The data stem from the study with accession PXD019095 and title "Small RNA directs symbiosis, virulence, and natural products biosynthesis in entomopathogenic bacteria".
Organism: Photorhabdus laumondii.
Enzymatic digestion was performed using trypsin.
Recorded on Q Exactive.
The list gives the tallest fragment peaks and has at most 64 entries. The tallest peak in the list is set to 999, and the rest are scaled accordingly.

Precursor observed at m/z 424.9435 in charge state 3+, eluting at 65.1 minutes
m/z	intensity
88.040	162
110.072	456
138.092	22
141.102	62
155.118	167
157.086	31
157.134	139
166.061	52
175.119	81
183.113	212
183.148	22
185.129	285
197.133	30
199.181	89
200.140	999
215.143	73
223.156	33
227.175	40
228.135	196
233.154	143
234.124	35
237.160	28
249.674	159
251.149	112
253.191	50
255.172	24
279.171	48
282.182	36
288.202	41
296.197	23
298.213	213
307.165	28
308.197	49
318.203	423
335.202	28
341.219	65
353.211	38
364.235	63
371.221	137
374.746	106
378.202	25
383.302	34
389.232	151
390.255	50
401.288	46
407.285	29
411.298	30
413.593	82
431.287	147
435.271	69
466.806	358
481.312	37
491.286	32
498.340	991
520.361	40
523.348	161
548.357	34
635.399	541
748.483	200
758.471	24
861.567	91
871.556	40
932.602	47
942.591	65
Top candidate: NLLALIHPILR
Estimated confidence: very high
Other candidates: none found
PTMs: none
Molecular formula: C60H105N17O13
Measured neutral mass: 1271.809 Da
Labelled peaks: a2 at 200.140, y4 at 498.340, y5 at 635.399, imm H at 110.072, y5 2+ at 318.203, y8 2+ at 466.806, internal LA at 185.129, internal LLA at 298.213, y6 at 748.483, b2 at 228.135, y9 2+ at 523.348, y4 2+ at 249.674, y7 2+ at 431.287, internal LA-CO at 157.134, internal IH at 251.149, y6 2+ at 374.746, y7 at 861.567, internal LL-CO at 199.181, y1 at 175.119, internal ALIH at 435.271, b3 at 341.219, internal LIH at 364.235, y8 at 932.602, y3 at 401.288, y2 at 288.202, internal LL at 227.175, y4-NH3 at 481.312, internal IH-CO at 223.156, internal LLAL at 411.298